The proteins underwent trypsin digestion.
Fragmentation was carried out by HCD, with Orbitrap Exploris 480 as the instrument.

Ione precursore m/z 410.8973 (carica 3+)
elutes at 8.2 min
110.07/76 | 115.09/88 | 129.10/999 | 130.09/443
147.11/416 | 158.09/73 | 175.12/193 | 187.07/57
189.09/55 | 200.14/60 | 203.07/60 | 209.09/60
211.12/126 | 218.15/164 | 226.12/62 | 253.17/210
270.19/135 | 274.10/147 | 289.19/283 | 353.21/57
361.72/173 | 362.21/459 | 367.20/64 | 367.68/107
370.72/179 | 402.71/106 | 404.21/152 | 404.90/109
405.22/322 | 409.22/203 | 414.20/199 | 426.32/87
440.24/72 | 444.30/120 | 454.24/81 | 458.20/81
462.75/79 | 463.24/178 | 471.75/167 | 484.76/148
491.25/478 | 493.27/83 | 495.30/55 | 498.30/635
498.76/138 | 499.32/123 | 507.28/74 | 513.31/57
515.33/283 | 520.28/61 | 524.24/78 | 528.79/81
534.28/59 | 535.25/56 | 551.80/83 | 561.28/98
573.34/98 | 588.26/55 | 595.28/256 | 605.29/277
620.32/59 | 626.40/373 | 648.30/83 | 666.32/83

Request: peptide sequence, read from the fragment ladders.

Charge 3+ and m/z 410.8973 put the neutral mass of the precursor at 1229.670 Da.

y series, reading in from the C-terminus, initial value water plus a proton (19.018):
y1 147.11: +128.09 = K
y2 218.15: +71.04 = A
y3 289.19: +71.04 = A
y4 404.21: +115.02 = D
y5 491.25: +87.04 = S
y6 605.29: +114.04 = N
Step from the final y ion to the whole peptide (MH+): 625.39 = a gap that this step does not resolve

Reading from the N-terminal end, the b series starts at a proton (1.007):
b2 270.19: +269.18 = a mass that would fit L/I + R
b4 498.30: +228.11 = a mass that would fit D + L/I, or E + V, or M + P
b5 626.40: +128.10 = K

Together the steps give <gap 269.18><gap 228.11>KNSDAAK, with each open stretch written as its mass.

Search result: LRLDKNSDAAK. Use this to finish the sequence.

269.18 Da is LR, whose residues add up to 269.185.
228.11 Da is LD, whose residues add up to 228.111.
Peptide mass: 1229.673 Da (calculated).

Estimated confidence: 0.99
Assigned peaks: 129.10 [y1-18], 130.09 [y1-17], 147.11 [y1], 187.07 [DA internal], 200.14 [y2-18], 203.07 [SD internal], 218.15 [y2], 253.17 [b2-17], 270.19 [b2], 274.10 [SDA internal], 289.19 [y3], 361.72 [b6-18(2+)], 362.21 [b6-17(2+)], 367.20 [y7(2+)], 370.72 [b6(2+)], 404.21 [y4], 404.90 [precursor-18(3+)], 405.22 [precursor-17(3+)], 462.75 [b8-18(2+)], 463.24 [b8-17(2+)], 471.75 [b8(2+)], 491.25 [y5], 498.30 [b4], 498.76 [b9-17(2+)], 513.31 [RLDK internal], 534.28 [b10-17(2+)], 588.26 [y6-17], 605.29 [y6], 626.40 [b5]
Likely co-fragmented peptide: ARADFSR, charge 2, m/z 411.72; its peaks: 175.12 [y1], 409.22 [y3], 524.24 [y4], 561.28 [b5], 595.28 [y5]